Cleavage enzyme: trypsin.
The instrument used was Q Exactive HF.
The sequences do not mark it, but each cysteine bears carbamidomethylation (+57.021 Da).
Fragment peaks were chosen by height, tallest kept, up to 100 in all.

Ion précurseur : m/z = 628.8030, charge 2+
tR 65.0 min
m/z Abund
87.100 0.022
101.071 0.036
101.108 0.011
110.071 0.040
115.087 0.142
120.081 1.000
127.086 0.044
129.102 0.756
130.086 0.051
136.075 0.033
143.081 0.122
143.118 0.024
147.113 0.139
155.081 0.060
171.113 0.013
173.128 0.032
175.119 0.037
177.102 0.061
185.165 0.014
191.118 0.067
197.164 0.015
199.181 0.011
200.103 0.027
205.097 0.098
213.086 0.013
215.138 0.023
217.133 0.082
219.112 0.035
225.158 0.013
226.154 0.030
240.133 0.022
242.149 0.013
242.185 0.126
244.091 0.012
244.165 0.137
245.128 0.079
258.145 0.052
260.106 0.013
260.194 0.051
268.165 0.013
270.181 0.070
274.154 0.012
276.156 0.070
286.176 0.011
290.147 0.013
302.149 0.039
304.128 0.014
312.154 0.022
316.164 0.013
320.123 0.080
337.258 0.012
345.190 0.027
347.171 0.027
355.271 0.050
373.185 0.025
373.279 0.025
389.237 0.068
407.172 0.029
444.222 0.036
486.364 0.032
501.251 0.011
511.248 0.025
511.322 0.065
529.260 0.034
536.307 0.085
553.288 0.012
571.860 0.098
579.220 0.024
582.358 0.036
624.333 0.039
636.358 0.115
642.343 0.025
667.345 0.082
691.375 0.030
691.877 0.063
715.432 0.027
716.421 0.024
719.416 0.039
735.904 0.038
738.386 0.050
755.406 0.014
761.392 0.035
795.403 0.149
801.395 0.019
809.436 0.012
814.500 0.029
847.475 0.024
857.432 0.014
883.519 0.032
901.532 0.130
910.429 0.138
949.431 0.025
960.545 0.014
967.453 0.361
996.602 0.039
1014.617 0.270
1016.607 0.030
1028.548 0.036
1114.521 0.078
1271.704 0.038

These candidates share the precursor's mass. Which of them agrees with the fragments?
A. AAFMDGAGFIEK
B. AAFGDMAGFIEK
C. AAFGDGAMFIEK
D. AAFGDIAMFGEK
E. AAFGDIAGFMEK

C: AAFGDGAMFIEK. b and y ions with a match: 8 for A, 11 for B, 13 for C, 9 for D and 9 for E.

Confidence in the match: almost certain
Interpreted peaks: immonium F (120.081) | y1-H2O (129.102) | y9 (967.453) | y7 (795.403) | a2 (115.087) | y1 (147.113) | y8 (910.429) | b2 (143.081) | y4 (536.307) | y5 (667.345) | internal FGD (320.123) | y10 (1114.521) | y2 (276.156) | y3 (389.237) | y2-H2O (258.145) | y1-NH3 (130.086) | y6 (738.386) | internal GAMF (407.172) | b4 (347.171) | y9-H2O (949.431) | internal GAM (260.106) | b3 (290.147) | internal DGA (244.091) | immonium K (101.108)
Further peaks fit a co-eluting peptide: IKLSVNDLIIK, 2+, precursor 628.40. Ions: b2 (242.185) | y2 (260.194) | b3 (355.271) | y3 (373.279) | y4 (486.364) | y6 (715.432) | y7 (814.500) | b8 (883.519) | y8 (901.532) | b9 (996.602) | y9 (1014.617)